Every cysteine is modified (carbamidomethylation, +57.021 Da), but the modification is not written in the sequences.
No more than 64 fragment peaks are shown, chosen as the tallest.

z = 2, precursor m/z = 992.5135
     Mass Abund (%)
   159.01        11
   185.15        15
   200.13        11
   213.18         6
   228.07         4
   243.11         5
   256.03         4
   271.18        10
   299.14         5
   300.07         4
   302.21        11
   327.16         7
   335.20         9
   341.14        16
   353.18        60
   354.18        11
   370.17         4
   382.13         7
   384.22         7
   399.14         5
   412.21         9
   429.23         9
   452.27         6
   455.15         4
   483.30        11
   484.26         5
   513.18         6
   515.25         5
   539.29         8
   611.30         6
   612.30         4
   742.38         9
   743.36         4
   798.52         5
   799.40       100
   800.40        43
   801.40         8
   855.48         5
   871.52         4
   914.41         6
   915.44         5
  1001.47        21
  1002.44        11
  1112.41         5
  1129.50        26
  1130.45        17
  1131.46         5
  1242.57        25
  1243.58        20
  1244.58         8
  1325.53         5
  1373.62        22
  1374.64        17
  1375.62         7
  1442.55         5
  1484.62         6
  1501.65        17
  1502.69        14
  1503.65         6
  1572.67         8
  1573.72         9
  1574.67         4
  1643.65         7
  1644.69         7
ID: LVQAAQMLQSDPYSVPAR(+10.01)
Estimated confidence: confident
Share of listed intensity explained: 76% | From protein: Vinculin (VCL, P18206) | Species: Homo sapiens | Measured neutral mass: 1983.012 Da | Order not fixed by the main ion series: L1-V2, P12-Y13, A17-R18
Annotation: 799.40: y7 | 353.18: y3 | 800.40: y7 M+1 | 1129.50: y10 | 1242.57: y11 | 1373.62: y12 | 1001.47: y9 | 1243.58: y11 M+1 | 1374.64: y12 M+1 | 1501.65: y13 | 1130.45: y10 M+1 | 341.14: b3 | 185.15: a2 or y1 | 1502.69: y13 M+1 | 1002.44: y9 M+1 | 354.18: y3 M+1 | 483.30: b5 | 335.20: y3-H2O | 742.38: b7 | 412.21: b4 | 1573.72: y14 M+1 | 539.29: y5 | 1572.67: y14 | 1644.69: y15 M+1 | 384.22: a4 | 1643.65: y15 | 611.30: b6 | 914.41: y8 | 452.27: y4 | 213.18: b2 | 1484.62: y13-NH3 | 1112.41: y10-NH3 | 855.48: b8 | 743.36: b7 M+1 | 256.03: y2

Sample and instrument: Derived from Homo sapiens. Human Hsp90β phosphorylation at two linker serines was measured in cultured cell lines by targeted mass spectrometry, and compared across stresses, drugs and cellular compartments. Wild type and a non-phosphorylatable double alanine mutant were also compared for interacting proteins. MS used: Orbitrap Fusion. Fragment masses are of low resolution, good to about 0.5 m/z.